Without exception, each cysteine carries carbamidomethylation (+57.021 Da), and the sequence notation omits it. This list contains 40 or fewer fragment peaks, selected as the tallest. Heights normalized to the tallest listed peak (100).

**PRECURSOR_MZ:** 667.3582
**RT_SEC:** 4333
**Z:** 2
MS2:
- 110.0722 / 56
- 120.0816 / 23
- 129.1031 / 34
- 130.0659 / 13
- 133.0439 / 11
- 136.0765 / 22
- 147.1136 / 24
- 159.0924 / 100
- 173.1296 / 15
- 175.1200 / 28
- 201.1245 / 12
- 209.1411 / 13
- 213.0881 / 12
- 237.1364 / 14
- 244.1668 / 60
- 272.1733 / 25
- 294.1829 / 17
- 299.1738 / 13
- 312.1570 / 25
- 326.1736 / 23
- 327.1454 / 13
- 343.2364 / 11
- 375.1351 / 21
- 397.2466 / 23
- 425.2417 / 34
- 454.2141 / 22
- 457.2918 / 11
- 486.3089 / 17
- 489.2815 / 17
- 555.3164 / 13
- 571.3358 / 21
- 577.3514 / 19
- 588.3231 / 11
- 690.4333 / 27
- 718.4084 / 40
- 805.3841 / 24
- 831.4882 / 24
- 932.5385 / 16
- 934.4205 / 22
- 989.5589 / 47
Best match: ASWGTLFNGKPR
Posterior probability: 99%
Modifications: none
Molecular formula: C61H92N18O16
Error: +6.0 ppm
Matched intensity: 37%
Bonds covered: 9 of 11
Source protein: Hgt7p (HGT7, A0A1D8PG81)
Residues: 290-301
Taxon: Candida albicans
Order not shown by the fragments: A1-S2, G9-K10
Interpreted peaks:
- 120.0816: imm(F)
- 159.0924: imm(W)
- 175.1200: y_1
- 272.1733: y_2
- 327.1454: b_3-18
- 457.2918: y_4
- 571.3358: y_5
- 588.3231: y_10^2
- 718.4084: y_6
- 831.4882: y_7
- 932.5385: y_8
- 989.5589: y_9

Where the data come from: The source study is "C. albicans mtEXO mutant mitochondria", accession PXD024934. The origin of the sample is Candida albicans. Conditions of this sample: material: isolated mitochondria; extract: FASP trypsin digest. The peptides result from digestion with trypsin. Setup: LTQ Orbitrap Elite, HCD.